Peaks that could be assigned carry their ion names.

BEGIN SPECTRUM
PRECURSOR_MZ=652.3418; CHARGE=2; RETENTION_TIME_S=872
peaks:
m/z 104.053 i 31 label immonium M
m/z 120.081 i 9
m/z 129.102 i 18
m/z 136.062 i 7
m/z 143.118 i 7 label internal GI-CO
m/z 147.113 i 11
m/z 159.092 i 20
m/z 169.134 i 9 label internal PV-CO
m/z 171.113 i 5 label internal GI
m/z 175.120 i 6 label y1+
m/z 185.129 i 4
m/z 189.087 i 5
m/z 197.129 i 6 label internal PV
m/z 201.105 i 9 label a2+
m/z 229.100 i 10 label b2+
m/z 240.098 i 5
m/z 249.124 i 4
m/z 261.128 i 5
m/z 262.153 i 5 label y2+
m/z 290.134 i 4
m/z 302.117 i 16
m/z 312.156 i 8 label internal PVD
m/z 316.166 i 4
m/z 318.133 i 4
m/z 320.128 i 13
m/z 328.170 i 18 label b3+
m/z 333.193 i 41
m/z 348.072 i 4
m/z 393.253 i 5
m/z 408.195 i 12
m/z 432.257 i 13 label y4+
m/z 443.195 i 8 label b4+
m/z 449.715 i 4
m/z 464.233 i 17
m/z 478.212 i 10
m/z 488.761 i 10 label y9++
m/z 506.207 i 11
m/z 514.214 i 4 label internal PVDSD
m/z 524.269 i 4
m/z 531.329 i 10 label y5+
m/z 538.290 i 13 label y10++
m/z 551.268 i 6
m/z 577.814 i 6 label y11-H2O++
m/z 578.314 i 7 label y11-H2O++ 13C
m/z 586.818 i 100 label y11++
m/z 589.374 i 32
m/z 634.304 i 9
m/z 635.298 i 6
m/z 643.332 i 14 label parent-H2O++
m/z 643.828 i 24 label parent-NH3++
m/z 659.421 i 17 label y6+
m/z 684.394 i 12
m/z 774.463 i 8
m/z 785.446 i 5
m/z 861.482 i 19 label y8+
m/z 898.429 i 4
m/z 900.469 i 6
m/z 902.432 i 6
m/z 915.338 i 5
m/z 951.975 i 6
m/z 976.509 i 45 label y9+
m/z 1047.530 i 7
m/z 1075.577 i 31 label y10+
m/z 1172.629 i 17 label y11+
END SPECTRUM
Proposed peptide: MPVDSDKVGISR 99%
Mods: none
Calculated mass: 1302.6602 Da
Precursor error: +6.8 ppm
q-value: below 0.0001
From protein: Chromosome partition protein Smc (smc1, Q6LXF4)
Residues: 89-100
Organism: Methanococcus maripaludis
Stretches of unproven order: S5-D6, G9-I10

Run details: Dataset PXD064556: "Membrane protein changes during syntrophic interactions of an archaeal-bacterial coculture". The study's record names Nitratidesulfovibrio vulgaris str. Hildenborough and Methanococcus maripaludis S2. Enzyme used for proteolysis: trypsin. Instrument: Orbitrap Exploris 480; fragmentation: HCD.